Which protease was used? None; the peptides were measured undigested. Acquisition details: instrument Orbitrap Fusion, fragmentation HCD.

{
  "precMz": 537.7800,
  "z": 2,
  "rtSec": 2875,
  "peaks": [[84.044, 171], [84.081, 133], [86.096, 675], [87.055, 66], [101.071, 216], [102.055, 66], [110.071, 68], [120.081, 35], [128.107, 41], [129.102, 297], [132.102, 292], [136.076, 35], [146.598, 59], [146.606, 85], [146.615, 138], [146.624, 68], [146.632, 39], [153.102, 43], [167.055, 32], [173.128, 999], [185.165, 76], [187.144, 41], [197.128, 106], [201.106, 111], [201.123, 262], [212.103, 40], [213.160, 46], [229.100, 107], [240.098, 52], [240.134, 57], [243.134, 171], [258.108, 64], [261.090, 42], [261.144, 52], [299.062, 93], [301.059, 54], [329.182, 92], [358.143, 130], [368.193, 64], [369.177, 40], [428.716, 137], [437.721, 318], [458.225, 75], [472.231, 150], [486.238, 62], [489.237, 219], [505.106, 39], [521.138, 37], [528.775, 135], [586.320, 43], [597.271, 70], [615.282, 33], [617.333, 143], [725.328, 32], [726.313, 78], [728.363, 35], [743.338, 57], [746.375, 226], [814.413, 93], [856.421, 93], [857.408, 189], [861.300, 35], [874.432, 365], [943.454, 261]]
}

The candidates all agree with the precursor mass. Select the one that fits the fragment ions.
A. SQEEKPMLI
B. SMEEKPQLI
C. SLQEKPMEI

Option: C; peptide: SLQEKPMEI.

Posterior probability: 99%
Identified fragments: y1 (132.10) | y2 (261.14) | y4 (489.24) | y5 (617.33) | y6 (746.38) | y7 (874.43) | y7^2 (437.72) | b2 (201.12) | b3 (329.18) | b4 (458.23) | b5 (586.32) | b7 (814.41) | b8 (943.45) | b8^2 (472.23) | y2-H2O (243.13) | y6-H2O (728.36) | y7-H2O (856.42) | y7-NH3 (857.41) | y7-H2O^2 (428.72) | a2 (173.13) | p-H2O^2 (528.78) | int(PM-CO) (201.11) | int(PM) (229.10) | int(QE-H2O) (240.10) | int(QE) (258.11) | int(ME) (261.09) | int(PME) (358.14) | int(EKPM) (486.24) | Imm-E-H2O (84.04) | Imm-K-NH3 (84.08) | Imm-L/I (86.10) | Imm-Q (101.07) | Imm-E (102.06)